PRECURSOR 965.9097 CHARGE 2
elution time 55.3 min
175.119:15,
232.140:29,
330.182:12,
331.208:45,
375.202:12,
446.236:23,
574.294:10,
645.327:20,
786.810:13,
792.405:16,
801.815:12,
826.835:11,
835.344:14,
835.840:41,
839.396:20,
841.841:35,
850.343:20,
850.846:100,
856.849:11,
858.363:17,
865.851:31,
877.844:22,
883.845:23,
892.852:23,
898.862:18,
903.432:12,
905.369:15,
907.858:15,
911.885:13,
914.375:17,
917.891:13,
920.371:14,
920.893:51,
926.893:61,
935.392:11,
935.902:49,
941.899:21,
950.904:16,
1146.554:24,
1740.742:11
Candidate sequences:
1. LSPPYSSPQEFAQDVGR + an iron(III) ion in place of three protons (+52.911 Da) (site open): very likely, 90%
Precursor neutral mass: 1929.805 Da
Annotated peaks:
175.119  y1
232.140  y2
331.208  y3
446.236  y4
574.294  y5
645.327  b6
792.405  y7
856.849  y15-H2O++
865.851  y15++

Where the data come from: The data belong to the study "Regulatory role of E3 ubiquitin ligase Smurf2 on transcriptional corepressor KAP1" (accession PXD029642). Sampled organism(s): Homo sapiens. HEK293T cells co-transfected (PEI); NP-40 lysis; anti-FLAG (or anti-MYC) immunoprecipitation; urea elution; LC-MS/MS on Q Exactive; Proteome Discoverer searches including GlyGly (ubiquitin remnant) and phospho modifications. Sample conditions: strain: HEK293T; material: cells; genotype: FLAG-KAP1 overexpression. Digestion was done with trypsin. MS/MS on Q Exactive, fragmentation by HCD.